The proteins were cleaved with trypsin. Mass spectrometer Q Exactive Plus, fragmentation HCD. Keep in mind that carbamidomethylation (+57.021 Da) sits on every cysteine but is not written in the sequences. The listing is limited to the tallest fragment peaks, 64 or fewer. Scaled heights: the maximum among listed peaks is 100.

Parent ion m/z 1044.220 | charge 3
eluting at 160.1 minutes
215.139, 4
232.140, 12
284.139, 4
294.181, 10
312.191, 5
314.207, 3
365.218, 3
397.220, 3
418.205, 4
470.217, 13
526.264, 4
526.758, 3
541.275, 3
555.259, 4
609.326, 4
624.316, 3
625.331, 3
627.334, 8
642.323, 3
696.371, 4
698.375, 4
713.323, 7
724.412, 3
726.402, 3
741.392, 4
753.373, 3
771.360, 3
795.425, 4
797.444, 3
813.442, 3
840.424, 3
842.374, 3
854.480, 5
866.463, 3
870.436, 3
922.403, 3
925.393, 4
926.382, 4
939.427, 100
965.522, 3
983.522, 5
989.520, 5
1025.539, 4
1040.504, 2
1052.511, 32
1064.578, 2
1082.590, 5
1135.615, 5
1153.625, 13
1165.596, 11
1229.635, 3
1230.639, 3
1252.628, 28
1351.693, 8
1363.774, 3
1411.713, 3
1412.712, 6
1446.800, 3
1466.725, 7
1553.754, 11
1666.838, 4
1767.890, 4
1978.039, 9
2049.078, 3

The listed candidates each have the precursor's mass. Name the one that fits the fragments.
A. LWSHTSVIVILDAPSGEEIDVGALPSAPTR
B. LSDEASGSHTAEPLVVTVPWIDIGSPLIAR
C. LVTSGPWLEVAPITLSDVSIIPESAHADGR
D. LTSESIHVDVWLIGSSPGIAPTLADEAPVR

Option C: LVTSGPWLEVAPITLSDVSIIPESAHADGR. Matched ions (b and y): 0 for A, 0 for B, 25 for C and 3 for D.

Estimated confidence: 0.99
Peak identities: 215.14 (internal IT); 232.14 (y2); 284.14 (internal PW); 294.18 (internal PIT-H2O); 312.19 (internal PIT); 314.21 (b3); 418.21 (y4); 470.22 (y9^2); 526.26 (internal PWLE); 526.76 (y10^2); 555.26 (y5); 625.33 (internal PWLEV); 627.33 (internal PITLSD); 696.37 (internal PWLEVA); 741.39 (b7); 842.37 (y8); 854.48 (b8); 922.40 (y9-NH3); 939.43 (y9); 983.52 (b9); 989.52 (y19^2); 1052.51 (y10); 1064.58 (b10-H2O); 1082.59 (b10); 1135.62 (b11-H2O); 1153.63 (b11); 1165.60 (y11); 1252.63 (y12); 1351.69 (y13); 1363.77 (b13); 1446.80 (b14-H2O); 1466.73 (y14); 1553.75 (y15); 1666.84 (y16); 1767.89 (y17); 1978.04 (y19); 2049.08 (y20)